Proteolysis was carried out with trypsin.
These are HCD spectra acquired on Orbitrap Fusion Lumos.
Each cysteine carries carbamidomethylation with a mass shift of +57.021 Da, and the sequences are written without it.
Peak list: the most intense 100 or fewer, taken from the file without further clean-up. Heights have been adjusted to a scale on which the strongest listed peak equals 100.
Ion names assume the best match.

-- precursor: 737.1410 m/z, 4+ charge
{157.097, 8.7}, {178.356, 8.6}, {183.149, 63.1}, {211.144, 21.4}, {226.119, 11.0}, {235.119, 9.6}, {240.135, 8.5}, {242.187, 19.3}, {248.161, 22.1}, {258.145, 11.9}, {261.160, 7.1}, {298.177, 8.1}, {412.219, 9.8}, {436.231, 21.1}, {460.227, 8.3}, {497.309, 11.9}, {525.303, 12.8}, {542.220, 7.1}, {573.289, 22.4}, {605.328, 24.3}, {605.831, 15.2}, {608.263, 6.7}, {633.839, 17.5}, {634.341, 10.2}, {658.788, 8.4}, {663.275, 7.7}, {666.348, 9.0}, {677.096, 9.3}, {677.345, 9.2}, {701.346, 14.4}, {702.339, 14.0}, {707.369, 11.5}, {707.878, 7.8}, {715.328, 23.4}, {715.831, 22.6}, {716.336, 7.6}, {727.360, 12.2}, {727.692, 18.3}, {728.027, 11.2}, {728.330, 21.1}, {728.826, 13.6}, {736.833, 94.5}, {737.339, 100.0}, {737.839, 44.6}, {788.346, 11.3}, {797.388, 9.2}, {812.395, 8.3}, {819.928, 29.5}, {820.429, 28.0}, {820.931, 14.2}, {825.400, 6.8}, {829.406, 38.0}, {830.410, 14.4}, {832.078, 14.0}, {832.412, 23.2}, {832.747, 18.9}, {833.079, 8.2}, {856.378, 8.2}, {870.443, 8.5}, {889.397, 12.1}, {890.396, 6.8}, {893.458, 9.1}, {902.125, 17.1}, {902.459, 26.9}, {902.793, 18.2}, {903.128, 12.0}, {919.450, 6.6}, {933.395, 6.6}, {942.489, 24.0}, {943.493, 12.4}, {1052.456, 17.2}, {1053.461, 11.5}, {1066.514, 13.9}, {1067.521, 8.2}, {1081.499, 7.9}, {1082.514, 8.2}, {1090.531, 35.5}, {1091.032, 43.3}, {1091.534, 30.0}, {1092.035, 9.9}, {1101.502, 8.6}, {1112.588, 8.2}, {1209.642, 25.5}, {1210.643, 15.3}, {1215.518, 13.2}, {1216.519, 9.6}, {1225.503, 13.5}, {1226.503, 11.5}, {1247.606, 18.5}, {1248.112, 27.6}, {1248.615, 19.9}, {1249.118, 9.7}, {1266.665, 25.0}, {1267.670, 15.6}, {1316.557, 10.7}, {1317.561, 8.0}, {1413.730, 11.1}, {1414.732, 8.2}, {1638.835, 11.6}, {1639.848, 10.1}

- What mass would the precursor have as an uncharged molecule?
  M = (m/z − 1.00728) × 4 = 2944.535 Da.

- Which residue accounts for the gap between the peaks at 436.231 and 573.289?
  Measured gap 137.058 versus residue mass 137.059: a match to histidine (H).

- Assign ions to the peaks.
  183.149,int. PI-CO
211.144,int. PI
226.119,int. PQ
235.119,int. PH
240.135,int. ISG-H2O
242.187,b2
258.145,int. ISG
298.177,int. PIS
412.219,int. PISGG
436.231,y4
525.303,int. PISGGI
542.220,int. PHCF
573.289,y5
605.328,y11++
605.831,y11++ M+1
633.839,y12++
634.341,y12++ M+1
701.346,y6
707.369,y13++
727.360,y19+++
727.692,y19+++ M+1
728.027,y19+++ M+2
819.928,y15++
820.429,y15++ M+1
820.931,y15++ M+2
829.406,y7
830.410,y7 M+1
832.078,y23+++
832.412,y23+++ M+1
832.747,y23+++ M+2
833.079,y23+++ M+3
893.458,y16++
902.125,y25+++
902.459,y25+++ M+1
902.793,y25+++ M+2
903.128,y25+++ M+3
942.489,y8
943.493,y8 M+1
1090.531,y19++
1091.032,y19++ M+1
1091.534,y19++ M+2
1092.035,y19++ M+3
1112.588,y10
1209.642,y11
1210.643,y11 M+1
1247.606,y23++
1248.112,y23++ M+1
1248.615,y23++ M+2
1249.118,y23++ M+3
1266.665,y12
1267.670,y12 M+1
1413.730,y13
1414.732,y13 M+1
1638.835,y15
1639.848,y15 M+1

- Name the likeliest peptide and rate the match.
  IKPISGGIPHCFPQFGPGLIQQHGFGR
Certainty: near certain

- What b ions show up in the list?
  b2.

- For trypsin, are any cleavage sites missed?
  No, none.

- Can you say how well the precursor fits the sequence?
  The error is +2.2 ppm relative to the theoretical m/z of 737.1393.

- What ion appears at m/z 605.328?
  m/z 605.328 is identified as y11++, representing the last 11 residues (PGLIQQHGFGR), charge 2+.